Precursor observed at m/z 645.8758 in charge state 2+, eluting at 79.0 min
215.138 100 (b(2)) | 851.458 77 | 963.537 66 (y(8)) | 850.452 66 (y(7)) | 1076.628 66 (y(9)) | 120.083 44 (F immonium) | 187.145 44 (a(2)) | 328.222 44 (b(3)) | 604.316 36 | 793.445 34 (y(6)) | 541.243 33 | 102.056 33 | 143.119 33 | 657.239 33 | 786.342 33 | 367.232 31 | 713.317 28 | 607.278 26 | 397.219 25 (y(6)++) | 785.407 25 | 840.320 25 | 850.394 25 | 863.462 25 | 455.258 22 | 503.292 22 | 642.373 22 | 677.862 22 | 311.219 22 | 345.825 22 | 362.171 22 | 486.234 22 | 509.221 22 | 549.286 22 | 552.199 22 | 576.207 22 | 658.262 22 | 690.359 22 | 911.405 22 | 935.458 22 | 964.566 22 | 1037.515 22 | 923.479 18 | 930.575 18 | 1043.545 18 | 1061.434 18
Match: TLLLGPFQFVR
ID confidence: very likely
Not ruled out: -
Modifications: none; Chemical formula: C63H99N15O14; Monoisotopic mass: 1289.7496 Da; Intensity explained: 34%; Cleavages seen: 4 of 10; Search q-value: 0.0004; Order not fixed by the main ion series: T1-L2, P6-R11

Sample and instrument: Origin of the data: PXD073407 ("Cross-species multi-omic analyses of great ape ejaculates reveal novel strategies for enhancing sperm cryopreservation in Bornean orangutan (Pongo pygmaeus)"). The study covers Pan troglodytes and Pongo pygmaeus. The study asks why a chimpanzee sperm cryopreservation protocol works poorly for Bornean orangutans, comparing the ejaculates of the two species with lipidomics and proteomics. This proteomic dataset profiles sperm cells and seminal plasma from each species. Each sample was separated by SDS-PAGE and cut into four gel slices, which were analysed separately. Conditions of this sample: material: sperm cells. Enzymatic digestion was performed using trypsin. The instrument in this experiment was Orbitrap Fusion.